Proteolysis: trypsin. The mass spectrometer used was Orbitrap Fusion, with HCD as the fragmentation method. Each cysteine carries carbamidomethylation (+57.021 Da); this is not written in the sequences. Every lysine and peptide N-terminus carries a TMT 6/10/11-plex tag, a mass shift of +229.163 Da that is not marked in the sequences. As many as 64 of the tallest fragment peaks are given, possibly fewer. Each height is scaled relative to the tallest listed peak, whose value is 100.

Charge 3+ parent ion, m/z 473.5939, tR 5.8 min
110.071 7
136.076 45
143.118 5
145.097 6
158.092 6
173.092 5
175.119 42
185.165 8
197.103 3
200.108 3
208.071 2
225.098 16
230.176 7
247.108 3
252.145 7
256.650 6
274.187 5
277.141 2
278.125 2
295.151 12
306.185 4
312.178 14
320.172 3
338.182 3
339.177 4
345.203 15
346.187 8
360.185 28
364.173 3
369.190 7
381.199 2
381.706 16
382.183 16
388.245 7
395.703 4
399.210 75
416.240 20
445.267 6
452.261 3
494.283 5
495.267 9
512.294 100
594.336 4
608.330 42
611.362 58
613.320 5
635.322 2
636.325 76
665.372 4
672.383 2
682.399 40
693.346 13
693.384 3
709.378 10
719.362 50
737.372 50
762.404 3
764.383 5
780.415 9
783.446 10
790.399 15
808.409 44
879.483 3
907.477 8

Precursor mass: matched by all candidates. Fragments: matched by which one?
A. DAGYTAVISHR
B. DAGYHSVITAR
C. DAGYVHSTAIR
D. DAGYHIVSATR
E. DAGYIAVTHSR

A
Tally of matched b and y ions: 14 for A, 5 for B, 5 for C, 5 for D and 7 for E.

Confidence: 99%
Ions assigned:
| m/z | ion |
|---|---|
| 110.071 | immonium H |
| 136.076 | immonium Y |
| 145.097 | int. TA-CO |
| 158.092 | y1-NH3 |
| 173.092 | int. TA |
| 175.119 | y1 |
| 197.103 | int. SH-CO |
| 200.108 | y3²⁺ |
| 225.098 | int. SH |
| 256.650 | y4²⁺ |
| 295.151 | y2-NH3 |
| 306.185 | y5²⁺ |
| 312.178 | y2 |
| 320.172 | int. ISH-H2O |
| 338.182 | int. ISH |
| 381.199 | y3-H2O |
| 382.183 | y3-NH3 |
| 399.210 | y3 |
| 494.283 | y4-H2O |
| 495.267 | y4-NH3 |
| 512.294 | y4 |
| 594.336 | y5-NH3 |
| 611.362 | y5 |
| 636.325 | b4 |
| 665.372 | y6-NH3 |
| 682.399 | y6 |
| 719.362 | b5-H2O |
| 737.372 | b5 |
| 783.446 | y7 |
| 790.399 | b6-H2O |
| 808.409 | b6 |
| 879.483 | a7 |
| 907.477 | b7 |